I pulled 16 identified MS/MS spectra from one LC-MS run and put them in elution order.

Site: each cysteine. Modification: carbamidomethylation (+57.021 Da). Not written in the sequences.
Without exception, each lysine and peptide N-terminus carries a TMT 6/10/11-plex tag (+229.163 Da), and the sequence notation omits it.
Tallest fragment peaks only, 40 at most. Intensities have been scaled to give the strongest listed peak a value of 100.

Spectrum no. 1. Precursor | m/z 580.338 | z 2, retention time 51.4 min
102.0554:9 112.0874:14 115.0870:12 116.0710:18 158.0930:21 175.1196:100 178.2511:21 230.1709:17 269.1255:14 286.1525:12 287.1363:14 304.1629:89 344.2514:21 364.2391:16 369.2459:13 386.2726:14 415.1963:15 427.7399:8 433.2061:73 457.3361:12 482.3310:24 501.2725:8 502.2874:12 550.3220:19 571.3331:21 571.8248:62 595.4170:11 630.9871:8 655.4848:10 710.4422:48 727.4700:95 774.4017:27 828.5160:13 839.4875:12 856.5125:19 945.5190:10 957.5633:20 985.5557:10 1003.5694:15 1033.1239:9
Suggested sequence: RIIDEER [high]
Peak identities: y1 = 175.1196, b4 = 727.4700, y2 = 304.1629, y3 = 433.2061, precursor-NH3++ = 571.8248, b4-NH3 = 710.4422, y6 = 774.4017, b2-NH3 = 482.3310, y1-NH3 = 158.0930, precursor-H2O++ = 571.3331, a6 = 957.5633, b5 = 856.5125, cleaved tag = 230.1709, b4++ = 364.2391, y3-H2O = 415.1963, b1 = 386.2726, y2-NH3 = 287.1363, Imm-R-NH3 = 112.0874, a5 = 828.5160, y2-H2O = 286.1525, b5-NH3 = 839.4875, b3-NH3 = 595.4170, b6 = 985.5557, Imm-E = 102.0554

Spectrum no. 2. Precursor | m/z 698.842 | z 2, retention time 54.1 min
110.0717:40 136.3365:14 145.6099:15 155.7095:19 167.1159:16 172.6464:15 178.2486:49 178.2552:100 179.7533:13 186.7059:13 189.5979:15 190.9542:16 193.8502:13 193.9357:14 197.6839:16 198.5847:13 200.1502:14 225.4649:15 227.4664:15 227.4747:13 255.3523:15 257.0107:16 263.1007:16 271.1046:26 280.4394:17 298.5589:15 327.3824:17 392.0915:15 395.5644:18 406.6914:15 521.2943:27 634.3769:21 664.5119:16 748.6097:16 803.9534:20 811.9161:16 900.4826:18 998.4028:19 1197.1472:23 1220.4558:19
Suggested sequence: QYLHEPEHD [high]
Peak identities: Imm-H = 110.0717, b2 = 521.2943, y2 = 271.1046, b3 = 634.3769, b5 = 900.4826

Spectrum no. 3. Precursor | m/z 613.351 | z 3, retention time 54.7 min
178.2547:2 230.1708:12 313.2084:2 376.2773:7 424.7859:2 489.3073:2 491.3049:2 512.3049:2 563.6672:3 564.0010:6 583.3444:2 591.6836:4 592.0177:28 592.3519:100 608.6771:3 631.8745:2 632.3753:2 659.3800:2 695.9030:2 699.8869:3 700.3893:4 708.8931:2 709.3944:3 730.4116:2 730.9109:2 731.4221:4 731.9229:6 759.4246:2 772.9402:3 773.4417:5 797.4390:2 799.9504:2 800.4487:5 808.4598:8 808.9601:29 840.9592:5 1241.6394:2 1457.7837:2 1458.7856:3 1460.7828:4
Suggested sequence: M[+15.9949]AQGVEEKDK [high]
Peak identities: precursor-CH4SO+++ = 592.0177, cleaved tag = 230.1708, y1 = 376.2773, y9++ M+1 = 731.9229, y9++ = 731.4221, y4++ = 489.3073, b3-CH4SO = 512.3049, y7++ M+1 = 632.3753, y3++ = 424.7859, y2 = 491.3049, y8++ = 695.9030, y7++ = 631.8745, b6-CH4SO = 797.4390

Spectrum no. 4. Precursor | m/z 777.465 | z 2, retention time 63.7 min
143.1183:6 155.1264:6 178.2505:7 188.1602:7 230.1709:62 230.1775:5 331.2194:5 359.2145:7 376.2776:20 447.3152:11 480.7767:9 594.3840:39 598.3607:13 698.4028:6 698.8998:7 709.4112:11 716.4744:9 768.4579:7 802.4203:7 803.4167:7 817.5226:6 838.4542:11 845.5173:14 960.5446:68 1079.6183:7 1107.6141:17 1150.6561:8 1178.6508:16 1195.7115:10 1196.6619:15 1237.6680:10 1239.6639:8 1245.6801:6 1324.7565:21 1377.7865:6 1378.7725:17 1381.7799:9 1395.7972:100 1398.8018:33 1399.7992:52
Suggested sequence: EKEDFAK [very high]
Peak identities: b4 = 960.5446, cleaved tag = 230.1709, y3 = 594.3840, y1 = 376.2776, b5 = 1107.6141, b6 = 1178.6508, b3 = 845.5173, y6++ = 598.3607, y5 = 838.4542, y4 = 709.4112, y2 = 447.3152, y6 = 1195.7115, b2 = 716.4744, b4++ = 480.7767, a6 = 1150.6561, a5 = 1079.6183, b1 = 359.2145, precursor-H2O++ = 768.4579, a3 = 817.5226, a1 = 331.2194

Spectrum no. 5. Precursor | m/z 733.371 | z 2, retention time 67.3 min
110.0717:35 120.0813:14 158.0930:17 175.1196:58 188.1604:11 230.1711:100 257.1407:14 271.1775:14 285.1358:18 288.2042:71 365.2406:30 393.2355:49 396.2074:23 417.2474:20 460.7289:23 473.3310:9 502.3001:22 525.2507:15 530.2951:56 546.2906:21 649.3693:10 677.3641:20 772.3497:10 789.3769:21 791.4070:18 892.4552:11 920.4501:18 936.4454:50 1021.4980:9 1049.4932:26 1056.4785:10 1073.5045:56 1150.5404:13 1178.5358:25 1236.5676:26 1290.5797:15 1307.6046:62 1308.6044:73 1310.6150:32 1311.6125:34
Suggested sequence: YHFNEEELR [very high]
Peak identities: cleaved tag = 230.1711, y2 = 288.2042, y1 = 175.1196, b2 = 530.2951, y8 = 1073.5045, y7 = 936.4454, b1 = 393.2355, Imm-H = 110.0717, a1 = 365.2406, b6 = 1049.4932, b7 = 1178.5358, b5++ = 460.7289, b4++ = 396.2074, a2 = 502.3001, y4 = 546.2906, y6 = 789.3769, b3 = 677.3641, y3 = 417.2474, b4 = 791.4070, int(HF) = 285.1358, b5 = 920.4501, y1-NH3 = 158.0930, b6++ = 525.2507, int(HF-CO) = 257.1407, y2-NH3 = 271.1775, Imm-F = 120.0813, a7 = 1150.5404, a5 = 892.4552, y8-NH3 = 1056.4785, y6-NH3 = 772.3497, a3 = 649.3693, a6 = 1021.4980

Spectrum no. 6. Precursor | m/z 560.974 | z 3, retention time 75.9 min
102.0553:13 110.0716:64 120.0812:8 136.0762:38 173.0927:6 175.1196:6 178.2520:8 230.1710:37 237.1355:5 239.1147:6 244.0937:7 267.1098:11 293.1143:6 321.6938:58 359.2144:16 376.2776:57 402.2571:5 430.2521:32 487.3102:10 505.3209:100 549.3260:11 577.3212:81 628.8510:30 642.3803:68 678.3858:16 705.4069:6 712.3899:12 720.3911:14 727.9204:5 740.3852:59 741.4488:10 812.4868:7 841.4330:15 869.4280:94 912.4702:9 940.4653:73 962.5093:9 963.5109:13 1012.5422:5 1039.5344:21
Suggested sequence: EAFYEAVHEK [very high]
Peak identities: y2 = 505.3209, b5 = 869.4280, b3 = 577.3212, b6 = 940.4653, y3 = 642.3803, Imm-H = 110.0716, b4 = 740.3852, y3++ = 321.6938, y1 = 376.2776, Imm-Y = 136.0762, cleaved tag = 230.1710, b2 = 430.2521, b7 = 1039.5344, b1 = 359.2144, a5 = 841.4330, Imm-E = 102.0553, a4 = 712.3899, a3 = 549.3260, int(HE) = 267.1098, y2-H2O = 487.3102, y4 = 741.4488, a6 = 912.4702, Imm-F = 120.0812, y5 = 812.4868, int(HE-CO) = 239.1147, int(YE) = 293.1143, a2 = 402.2571, int(VH) = 237.1355

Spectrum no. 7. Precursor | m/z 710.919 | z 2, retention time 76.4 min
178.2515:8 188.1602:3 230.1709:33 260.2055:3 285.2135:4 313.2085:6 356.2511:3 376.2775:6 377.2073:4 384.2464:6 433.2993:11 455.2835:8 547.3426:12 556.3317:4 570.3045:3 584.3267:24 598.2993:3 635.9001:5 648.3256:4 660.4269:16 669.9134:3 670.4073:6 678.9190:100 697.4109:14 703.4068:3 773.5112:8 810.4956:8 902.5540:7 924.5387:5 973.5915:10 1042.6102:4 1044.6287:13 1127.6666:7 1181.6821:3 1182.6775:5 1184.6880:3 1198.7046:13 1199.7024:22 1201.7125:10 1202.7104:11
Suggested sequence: M[+15.9949]AAEILNGK [very high]
Peak identities: precursor-CH4SO++ = 678.9190, cleaved tag = 230.1709, b4-CH4SO = 584.3267, y4 = 660.4269, b5-CH4SO = 697.4109, y8 = 1044.6287, y3 = 547.3426, y2 = 433.2993, y7 = 973.5915, y5 = 773.5112, b6-CH4SO = 810.4956, b3-CH4SO = 455.2835, y6 = 902.5540, b2-CH4SO = 384.2464, y1 = 376.2775, b7-CH4SO = 924.5387, b4 = 648.3256, b1 = 377.2073

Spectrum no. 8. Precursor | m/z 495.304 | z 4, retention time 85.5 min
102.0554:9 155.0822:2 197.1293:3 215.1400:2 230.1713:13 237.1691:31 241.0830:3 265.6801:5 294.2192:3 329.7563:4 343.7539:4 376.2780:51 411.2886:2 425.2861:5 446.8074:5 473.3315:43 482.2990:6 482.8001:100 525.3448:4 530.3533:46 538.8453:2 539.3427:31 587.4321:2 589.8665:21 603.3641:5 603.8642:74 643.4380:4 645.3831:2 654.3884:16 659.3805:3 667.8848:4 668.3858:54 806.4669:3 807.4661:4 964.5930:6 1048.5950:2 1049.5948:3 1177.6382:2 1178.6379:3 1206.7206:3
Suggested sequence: KVYDLEEIGPK [very high]
Peak identities: b4++ = 482.8001, b6++ = 603.8642, b7++ = 668.3858, y1 = 376.2780, y3 = 530.3533, y2 = 473.3315, b5++ = 539.3427, y2++ = 237.1691, cleaved tag = 230.1713, Imm-E = 102.0554, b4 = 964.5930, y3++ = 265.6801, b3++ = 425.2861, b2++ = 343.7539, y4 = 643.4380, b6 = 1206.7206, b7-H2O++ = 659.3805, b1++ = 294.2192, int(GP) = 155.0822, b1 = 587.4321

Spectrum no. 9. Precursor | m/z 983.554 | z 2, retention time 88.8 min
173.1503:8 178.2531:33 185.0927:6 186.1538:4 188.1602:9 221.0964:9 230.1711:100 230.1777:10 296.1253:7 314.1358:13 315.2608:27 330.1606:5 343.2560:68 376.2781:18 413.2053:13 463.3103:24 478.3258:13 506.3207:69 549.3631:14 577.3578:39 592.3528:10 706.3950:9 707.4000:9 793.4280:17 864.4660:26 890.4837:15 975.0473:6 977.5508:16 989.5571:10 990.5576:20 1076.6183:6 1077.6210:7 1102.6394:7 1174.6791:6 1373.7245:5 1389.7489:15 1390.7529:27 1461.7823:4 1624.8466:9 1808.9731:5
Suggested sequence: LYAPSEVIASNESK [very high]
Peak identities: cleaved tag = 230.1711, b2 = 506.3207, b1 = 343.2560, b3 = 577.3578, a1 = 315.2608, y6 = 864.4660, y2 = 463.3103, y1 = 376.2781, y5 = 793.4280, y7 = 977.5508, b6 = 890.4837, y11 = 1389.7489, a3 = 549.3631, int(PSEV) = 413.2053, int(PSE) = 314.1358, a2 = 478.3258, b7 = 989.5571, y3 = 592.3528, y4 = 706.3950, int(PSE-H2O) = 296.1253, y8 M+1 = 1077.6210, b8 = 1102.6394, int(PS) = 185.0927, precursor-NH3++ = 975.0473, y8 = 1076.6183

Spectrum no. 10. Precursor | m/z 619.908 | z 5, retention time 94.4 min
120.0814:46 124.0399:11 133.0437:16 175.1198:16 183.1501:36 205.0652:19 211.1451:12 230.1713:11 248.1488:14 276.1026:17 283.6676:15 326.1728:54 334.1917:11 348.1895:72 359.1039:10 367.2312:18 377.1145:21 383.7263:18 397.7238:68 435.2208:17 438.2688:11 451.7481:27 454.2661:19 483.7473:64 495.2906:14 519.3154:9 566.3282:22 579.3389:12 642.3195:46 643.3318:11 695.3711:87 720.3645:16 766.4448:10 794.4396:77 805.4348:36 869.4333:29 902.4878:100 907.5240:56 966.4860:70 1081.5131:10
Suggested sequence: HAGAEVICTDVGM[+15.9949]AFPLDPPELM[+15.9949]AHR [very high]
Peak identities: y8-CH4SO = 902.4878, b5 = 695.3711, b6 = 794.4396, b5++ = 348.1895, y8 = 966.4860, b6++ = 397.7238, y8++ = 483.7473, b7 = 907.5240, int(PLD) = 326.1728, b10++ = 642.3195, Imm-F = 120.0814, int(PL-CO) = 183.1501, y7-CH4SO = 805.4348, y7 = 869.4333, y8-CH4SO++ = 451.7481, b4 = 566.3282, int(CTD) = 377.1145, b7++ = 454.2661, int(GM[+15.9949]) = 205.0652, b1 = 367.2312, y7++ = 435.2208, int(GM[+15.9949]A) = 276.1026, Imm-C(cam) = 133.0437, b12++ = 720.3645, y1 = 175.1198, b4++ = 283.6676, b3++ = 248.1488, b3 = 495.2906, y5-CH4SO = 579.3389, int(PL) = 211.1451, y5 = 643.3318, b2 = 438.2688, cleaved tag = 230.1713, int(CTD-H2O) = 359.1039, a6 = 766.4448, y9 = 1081.5131

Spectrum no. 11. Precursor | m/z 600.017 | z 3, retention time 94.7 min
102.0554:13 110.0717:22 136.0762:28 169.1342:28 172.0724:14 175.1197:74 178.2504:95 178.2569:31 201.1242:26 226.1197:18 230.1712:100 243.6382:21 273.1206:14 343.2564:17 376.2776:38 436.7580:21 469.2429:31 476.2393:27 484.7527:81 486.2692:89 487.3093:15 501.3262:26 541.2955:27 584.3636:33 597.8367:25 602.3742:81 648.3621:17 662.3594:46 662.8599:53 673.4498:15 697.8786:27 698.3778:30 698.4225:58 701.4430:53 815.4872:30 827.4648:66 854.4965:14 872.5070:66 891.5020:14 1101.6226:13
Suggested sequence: IGTTVNGVEVLPVDR [very high]
Peak identities: cleaved tag = 230.1712, y4 = 486.2692, b4 = 602.3742, y1 = 175.1197, y7 = 827.4648, b7 = 872.5070, y6 = 698.4225, b5 = 701.4430, b4-H2O = 584.3636, y4-NH3 = 469.2429, b6 = 815.4872, b3 = 501.3262, int(TV) = 201.1242, y4++ = 243.6382, b1 = 343.2564, a5 = 673.4498, b7-H2O = 854.4965, y2-NH3 = 273.1206, int(NG) = 172.0724, Imm-E = 102.0554

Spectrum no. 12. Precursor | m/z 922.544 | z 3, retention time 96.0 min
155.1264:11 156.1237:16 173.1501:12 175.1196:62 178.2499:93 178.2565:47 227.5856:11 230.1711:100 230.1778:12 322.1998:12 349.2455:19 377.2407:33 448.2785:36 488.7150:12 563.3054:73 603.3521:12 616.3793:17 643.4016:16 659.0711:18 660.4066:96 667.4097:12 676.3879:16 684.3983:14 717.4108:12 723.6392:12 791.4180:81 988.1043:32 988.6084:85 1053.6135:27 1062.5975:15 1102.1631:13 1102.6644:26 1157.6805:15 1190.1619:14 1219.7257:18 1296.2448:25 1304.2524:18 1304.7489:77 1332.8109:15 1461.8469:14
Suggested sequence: FADLDGKVEISKDTATLVR [very high]
Peak identities: cleaved tag = 230.1711, y6 = 660.4066, b5 = 791.4180, b3 = 563.3054, y1 = 175.1196, b2 = 448.2785, b1 = 377.2407, y14++ = 988.1043, b13++ = 1053.6135, y16++ M+1 = 1102.6644, b18++ = 1296.2448, a1 = 349.2455, y9 = 1219.7257, int(LDGK) = 643.4016, b4 = 676.3879, y10 = 1332.8109, y11 = 1461.8469, y16++ = 1102.1631, b9++ = 717.4108, b7++ = 603.3521

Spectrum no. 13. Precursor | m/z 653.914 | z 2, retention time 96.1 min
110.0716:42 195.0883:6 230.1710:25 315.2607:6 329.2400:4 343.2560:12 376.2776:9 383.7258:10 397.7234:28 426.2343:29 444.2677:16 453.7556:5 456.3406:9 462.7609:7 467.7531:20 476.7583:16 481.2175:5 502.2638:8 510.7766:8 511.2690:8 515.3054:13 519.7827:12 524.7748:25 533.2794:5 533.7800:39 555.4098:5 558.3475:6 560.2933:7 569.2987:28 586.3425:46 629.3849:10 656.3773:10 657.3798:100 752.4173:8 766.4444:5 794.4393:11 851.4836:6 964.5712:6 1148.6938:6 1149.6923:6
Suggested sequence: LIVGGFDK [high]
Peak identities: cleaved tag = 230.1710, b1 = 343.2560, y1 = 376.2776, b2 = 456.3406, y5 = 752.4173, y6 = 851.4836, y7 = 964.5712, a1 = 315.2607, b3 = 555.4098

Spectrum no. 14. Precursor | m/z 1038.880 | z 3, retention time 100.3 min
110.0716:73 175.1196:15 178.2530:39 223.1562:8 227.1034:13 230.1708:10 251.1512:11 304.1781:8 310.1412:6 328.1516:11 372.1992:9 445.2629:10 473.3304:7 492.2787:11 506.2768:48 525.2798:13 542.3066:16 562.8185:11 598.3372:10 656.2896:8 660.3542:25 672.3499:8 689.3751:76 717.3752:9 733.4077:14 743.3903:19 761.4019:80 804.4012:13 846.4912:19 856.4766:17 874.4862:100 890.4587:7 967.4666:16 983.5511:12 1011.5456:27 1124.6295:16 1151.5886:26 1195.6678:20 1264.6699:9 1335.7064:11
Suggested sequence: SQSQTIHLAPETQEALLAYDFPGNVR [very high]
Peak identities: b6 = 874.4862, b5 = 761.4019, y6 = 689.3751, Imm-H = 110.0716, b7++ = 506.2768, b7 = 1011.5456, y10 = 1151.5886, b4 = 660.3542, b9 = 1195.6678, a6 = 846.4912, b5-H2O = 743.3903, b6-H2O = 856.4766, y5 = 542.3066, b8 = 1124.6295, y8 = 967.4666, y1 = 175.1196, a5 = 733.4077, y5-NH3 = 525.2798, int(PE) = 227.1034, y7 = 804.4012, a7 = 983.5511, y12 = 1335.7064, int(PET) = 328.1516, int(IH) = 251.1512, b8++ = 562.8185, cleaved tag = 230.1708, b2 = 445.2629, b9++ = 598.3372, y11 = 1264.6699, int(PETQEA) = 656.2896, int(IH-CO) = 223.1562, y6-NH3 = 672.3499, b14++ = 890.4587, int(PET-H2O) = 310.1412

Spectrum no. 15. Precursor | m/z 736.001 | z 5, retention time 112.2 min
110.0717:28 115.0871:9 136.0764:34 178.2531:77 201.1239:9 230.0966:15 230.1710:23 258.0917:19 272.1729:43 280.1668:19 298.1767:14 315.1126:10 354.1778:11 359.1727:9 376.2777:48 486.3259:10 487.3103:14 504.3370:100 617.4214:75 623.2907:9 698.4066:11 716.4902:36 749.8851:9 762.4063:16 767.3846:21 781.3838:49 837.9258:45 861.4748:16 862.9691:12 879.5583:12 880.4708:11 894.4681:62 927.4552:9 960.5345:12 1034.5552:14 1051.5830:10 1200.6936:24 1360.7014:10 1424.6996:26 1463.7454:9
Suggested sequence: VGM[+15.9949]TQVFTEEGHLIPVTVVEAGPCYVIQK [high]
Peak identities: y2 = 504.3370, y3 = 617.4214, b14++ = 894.4681, b12++ = 781.3838, y1 = 376.2777, b13++ = 837.9258, y4 = 716.4902, Imm-Y = 136.0764, Imm-H = 110.0717, b11 = 1424.6996, cleaved tag = 230.1710, int(PVT-H2O) = 280.1668, int(PC) = 258.0917, b5 = 762.4063, b6 = 861.4748, int(PC-CO) = 230.0966, int(PVT) = 298.1767, y2-NH3 = 487.3103, y5 = 879.5583, b5-CH4SO = 698.4066, int(GPC) = 315.1126, b11-CH4SO = 1360.7014, y2-H2O = 486.3259, int(VT) = 201.1239

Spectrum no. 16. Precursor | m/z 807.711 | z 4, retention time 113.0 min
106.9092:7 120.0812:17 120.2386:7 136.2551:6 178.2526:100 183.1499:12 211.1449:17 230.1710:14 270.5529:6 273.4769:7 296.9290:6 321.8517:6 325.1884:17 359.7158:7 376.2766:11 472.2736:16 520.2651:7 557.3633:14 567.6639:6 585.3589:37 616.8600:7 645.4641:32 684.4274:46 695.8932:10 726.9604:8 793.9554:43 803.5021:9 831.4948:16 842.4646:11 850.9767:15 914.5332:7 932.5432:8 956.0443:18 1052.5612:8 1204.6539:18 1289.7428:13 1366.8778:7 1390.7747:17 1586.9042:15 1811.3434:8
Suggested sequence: AGNLVFTSGQLPLNPVTGELETDIRK [very high]
Peak identities: b5 = 684.4274, y12++ = 793.9554, b4 = 585.3589, y3 = 645.4641, b10 = 1204.6539, y15++ = 956.0443, int(LP) = 211.1449, Imm-F = 120.0812, int(PLN) = 325.1884, y10 = 1390.7747, b3 = 472.2736, b6 = 831.4948, y12 = 1586.9042, y13++ = 850.9767, a4 = 557.3633, cleaved tag = 230.1710, y9 = 1289.7428, int(LP-CO) = 183.1499, y1 = 376.2766, y13-NH3++ = 842.4646, y10++ = 695.8932, a6 = 803.5021, b7 = 932.5432, b7-H2O = 914.5332, y8++ = 616.8600

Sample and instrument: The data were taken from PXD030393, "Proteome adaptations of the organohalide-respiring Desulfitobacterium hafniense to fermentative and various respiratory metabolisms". The origin of the sample is Desulfitobacterium hafniense DCB-2. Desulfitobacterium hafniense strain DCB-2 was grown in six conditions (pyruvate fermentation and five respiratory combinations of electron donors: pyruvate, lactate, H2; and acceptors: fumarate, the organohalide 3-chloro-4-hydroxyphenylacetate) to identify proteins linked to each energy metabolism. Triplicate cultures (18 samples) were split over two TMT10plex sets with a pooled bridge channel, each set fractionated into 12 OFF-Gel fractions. Sample conditions: strain: DCB-2; material: cells; extract: OFF-Gel peptide fraction; fraction: 03. Enzyme used for proteolysis: trypsin. For these measurements the instrument was Orbitrap Fusion Lumos and fragmentation was done by HCD.